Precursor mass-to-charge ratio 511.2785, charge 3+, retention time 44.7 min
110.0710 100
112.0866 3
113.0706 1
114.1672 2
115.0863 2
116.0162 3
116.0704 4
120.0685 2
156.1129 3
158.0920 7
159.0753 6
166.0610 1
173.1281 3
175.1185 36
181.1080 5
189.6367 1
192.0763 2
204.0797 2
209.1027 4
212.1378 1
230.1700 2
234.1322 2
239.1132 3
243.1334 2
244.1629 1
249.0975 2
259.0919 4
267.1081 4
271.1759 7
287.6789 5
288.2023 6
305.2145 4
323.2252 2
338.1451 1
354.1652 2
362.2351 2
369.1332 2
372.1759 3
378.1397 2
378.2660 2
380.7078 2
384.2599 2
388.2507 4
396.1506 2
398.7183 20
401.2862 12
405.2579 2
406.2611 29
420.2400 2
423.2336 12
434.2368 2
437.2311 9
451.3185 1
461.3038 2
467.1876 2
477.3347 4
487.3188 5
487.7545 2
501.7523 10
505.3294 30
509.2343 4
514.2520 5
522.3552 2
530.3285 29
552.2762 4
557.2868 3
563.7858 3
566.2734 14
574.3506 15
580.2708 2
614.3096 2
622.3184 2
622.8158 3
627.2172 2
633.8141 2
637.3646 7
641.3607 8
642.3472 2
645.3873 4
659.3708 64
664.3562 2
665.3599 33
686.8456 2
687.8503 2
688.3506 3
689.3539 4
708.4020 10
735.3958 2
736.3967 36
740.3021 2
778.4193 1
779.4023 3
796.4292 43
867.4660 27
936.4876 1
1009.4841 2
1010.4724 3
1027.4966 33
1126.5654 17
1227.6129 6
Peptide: [TMTpro]-TVC[Carbamidomethyl]AHEELLR
Match confidence: 99%
Next best: none
Modified residues: a TMTpro tag on the N-terminus and carbamidomethylation on C3
Monoisotopic mass: 1530.8149 Da
Error: -0.8 ppm
Share of listed intensity explained: 83%
Backbone bonds with an ion: 9 of 9
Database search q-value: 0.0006
Protein: Microfibrillar-associated protein 2 (MFAP2, P55001)
Measured neutral mass: 1530.814 Da
Annotation:
y_1 175.1185
y_2 288.2023
y_3 401.2862
y_4 530.3285
y_5 659.3708
y_6 796.4292
y_6++ 398.7183
y_7 867.4660
y_7++ 434.2368
y_8 1027.4966
y_8++ 514.2520
y_9 1126.5654
y_9++ 563.7858
b_1 406.2611
b_2 505.3294
b_3 665.3599
b_4 736.3967
b_5++ 437.2311
b_6++ 501.7523
b_7++ 566.2734
b_8++ 622.8158
y_1-NH3 158.0920
y_2-NH3 271.1759
y_3-NH3 384.2599
y_5-H2O 641.3607
y_5-NH3 642.3472
y_6-H2O 778.4193
y_6-NH3 779.4023
y_8-H2O 1009.4841
y_8-NH3 1010.4724
b_2-H2O 487.3188
a_1 378.2660
a_2 477.3347
a_3 637.3646
a_4 708.4020
int AH-CO 181.1080
int AH 209.1027
int HE-CO 239.1132
int EL 243.1334
int HE-H2O 249.0975
int EE 259.0919
int HE 267.1081
int AHE 338.1451
int EEL-H2O 354.1652
int C[Carbamidomethyl]AH 369.1332
int EEL 372.1759
int HEE-H2O 378.1397
int HEE 396.1506
int AHEE 467.1876
int HEEL 509.2343
imm H 110.0710
imm R-NH3 112.0866
intact tag 305.2145

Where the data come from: Species of origin: Homo sapiens. The sample was digested using trypsin. Fragmentation: HCD; instrument: Orbitrap Exploris 480.